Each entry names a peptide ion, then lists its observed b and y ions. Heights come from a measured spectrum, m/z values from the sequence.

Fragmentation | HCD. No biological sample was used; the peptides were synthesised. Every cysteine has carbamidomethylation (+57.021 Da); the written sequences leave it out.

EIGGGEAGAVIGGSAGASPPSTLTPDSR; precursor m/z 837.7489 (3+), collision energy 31
175.119 38 y1
243.134 21 b2
262.151 57 y2
300.155 12 b3
357.177 13 b4
414.198 8 b5
474.231 28 y4
487.251 25 y9++
535.777 100 y10++
575.278 13 y5
579.293 15 y11++
722.357 4 y15++
742.337 13 b9
789.410 6 y7
841.405 23 b10
876.442 8 y8
885.455 3 y19++
954.489 10 b11
973.495 36 y9
1049.524 1 y23++
1068.532 4 b13
1070.548 70 y10
1135.056 1 y26++
1155.564 1 b14
1157.580 21 y11
1191.598 2 y27++
1228.617 6 y12
1283.623 5 b16
1285.638 18 y13
1354.660 2 b17
1356.675 1 y14
1441.692 2 b18
1443.707 1 y15

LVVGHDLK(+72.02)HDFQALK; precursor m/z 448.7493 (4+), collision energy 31
147.113 44 y1
166.121 2 y3++
213.160 24 b2
260.197 19 y2
311.171 6 b6++
331.234 8 y3
429.727 13 y7++
459.293 100 y4
475.249 30 y11+++
494.256 62 y12+++
527.279 74 y13+++
529.785 7 y8++
560.302 10 y14+++
606.361 17 y5
621.336 5 b6
643.841 18 y10++
667.349 2 b11++
712.370 14 y11++
721.388 12 y6
740.881 32 y12++
790.415 4 y13++
858.447 18 y7
1058.563 2 y8
1171.647 2 y9
1186.621 1 b10
1286.674 2 y10

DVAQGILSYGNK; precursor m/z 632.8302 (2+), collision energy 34
147.113 60 y1
215.103 74 b2
261.156 17 y2
286.140 26 b3
318.177 28 y3
481.241 27 y4
568.273 49 y5
681.357 55 y6
784.420 12 b8
794.441 34 y7
851.462 100 y8
979.521 26 y9
1050.558 35 y10
1118.548 8 b11

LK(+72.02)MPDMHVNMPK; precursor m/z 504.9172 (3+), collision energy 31
147.113 32 y1
188.107 1 y3++
244.166 90 y2
245.128 2 y4++
314.207 84 b2
363.192 30 y6++
428.712 38 y7++
445.248 22 b3
463.217 9 b7++
486.225 45 y8++
489.249 24 y4
512.751 5 b8++
534.752 100 y9++
542.301 8 b4
569.773 25 b9++
588.317 40 y5
600.272 42 y10++
657.328 5 b5
700.330 7 y11++
725.376 22 y6
788.368 2 b6
856.417 15 y7
971.444 16 y8
1068.496 41 y9
1199.537 5 y10

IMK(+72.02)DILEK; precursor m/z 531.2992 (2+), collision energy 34
147.113 17 y1
245.132 9 b2
276.155 13 y2
389.239 17 y3
409.237 6 y6++
445.248 11 b3
474.757 21 y7++
502.324 16 y4
560.275 14 b4
617.350 35 y5
673.359 7 b5
817.467 100 y6
948.507 87 y7

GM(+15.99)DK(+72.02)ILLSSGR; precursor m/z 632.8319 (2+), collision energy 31
175.119 5 y1
205.064 16 b2
232.140 5 y2
317.149 1 b5++
319.172 11 y3
320.091 7 b3
373.232 1 y7++
406.204 41 y4
430.233 1 b7++
473.290 1 y8++
519.289 34 y5
520.207 13 b4
604.321 1 y10++
632.373 100 y6
745.457 42 y7
746.375 4 b6
859.459 2 b7
945.573 10 y8
946.491 1 b8
1060.600 30 y9

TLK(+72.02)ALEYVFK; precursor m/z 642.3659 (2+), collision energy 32
147.113 43 y1
215.139 41 b2
294.181 53 y2
393.250 26 y3
415.255 50 b3
486.292 16 b4
535.300 36 y8++
556.313 22 y4
591.842 5 y9++
599.376 7 b5
685.356 23 y5
798.440 42 y6
869.477 100 y7
891.482 1 b7
990.551 1 b8
1069.593 70 y8
1182.677 1 y9

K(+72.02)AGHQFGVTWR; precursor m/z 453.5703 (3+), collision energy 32
175.119 37 y1
231.627 8 y3++
233.624 7 b4++
272.160 9 b2
281.161 1 y4++
297.653 31 b5++
309.672 3 y5++
329.182 9 b3
361.198 18 y2
371.188 9 b6++
383.206 8 y6++
399.698 19 b7++
447.235 2 y7++
449.233 4 b8++
462.246 74 y3
466.241 40 b4
515.765 24 y8++
544.275 12 y9++
561.314 18 y4
579.794 19 y10++
594.299 20 b5
618.336 100 y5
741.368 2 b6
765.404 58 y6
798.389 7 b7
893.463 33 y7
897.458 3 b8
998.505 1 b9

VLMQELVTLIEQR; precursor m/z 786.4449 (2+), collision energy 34
175.119 85 y1
213.160 85 b2
303.178 54 y2
432.220 43 y3
545.304 32 y4
658.388 31 y5
759.436 100 y6
858.504 67 y7
971.588 53 y8
1100.631 38 y9
1228.690 28 y10
1359.730 18 y11

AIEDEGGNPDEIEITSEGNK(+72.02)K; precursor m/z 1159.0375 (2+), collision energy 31
147.113 7 y1
185.128 24 b2
314.171 6 b3
347.229 14 y2
429.198 2 b4
461.272 2 y3
518.293 33 y4
558.241 15 b5
615.262 4 b6
647.336 30 y5
660.338 2 y11++
672.284 7 b7
734.368 58 y6
766.378 5 y13++
786.326 28 b8
835.416 100 y7
883.379 3 b9
948.500 43 y8
1077.542 37 y9
1123.519 4 y20++
1190.626 23 y10
1319.669 5 y11
1369.575 7 b13
1434.696 8 y12
1531.749 95 y13
1702.813 5 y15
1759.834 10 y16

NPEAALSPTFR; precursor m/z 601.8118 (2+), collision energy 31
175.119 59 y1
212.103 43 b2
322.187 8 y2
341.146 44 b3
412.183 19 b4
423.235 2 y3
483.220 14 b5
520.288 55 y4
544.790 13 y10++
596.304 6 b6
607.320 87 y5
683.336 3 b7
720.404 79 y6
791.441 83 y7
862.478 100 y8
1088.573 2 y10

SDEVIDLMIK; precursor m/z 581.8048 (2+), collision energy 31
147.113 46 y1
203.066 100 b2
260.197 29 y2
310.178 5 y5++
332.109 84 b3
366.720 7 y6++
391.237 14 y3
431.177 11 b4
504.321 24 y4
619.348 39 y5
732.432 78 y6
772.372 2 b7
831.501 30 y7
903.413 1 b8
960.543 19 y8
1075.570 4 y9

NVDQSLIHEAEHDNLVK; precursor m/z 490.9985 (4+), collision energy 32
147.113 100 y1
214.119 40 b2
246.181 28 y2
309.163 1 y8+++
359.265 6 y3
363.201 14 y6++
397.863 5 y10+++
427.722 5 y7++
502.263 12 y13+++
518.757 7 b9++
527.762 9 y9++
544.236 2 b5
583.292 38 y15+++
588.335 15 y5
596.291 57 y10++
616.315 5 y16+++
652.833 44 y11++
709.375 13 y12++
752.891 68 y13++
854.437 6 y7
874.434 3 y15++
925.474 14 y8
1036.506 2 b9
1054.516 23 y9
1191.575 9 y10
1304.659 1 y11

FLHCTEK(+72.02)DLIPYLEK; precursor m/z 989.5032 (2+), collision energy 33
147.113 16 y1
261.160 1 b2
276.155 15 y2
389.239 26 y3
398.219 35 b3
552.303 8 y4
649.356 100 y5
762.440 7 y6
851.929 1 b13++
875.524 5 y7
1190.667 3 y9
1319.709 3 y10
1420.757 5 y11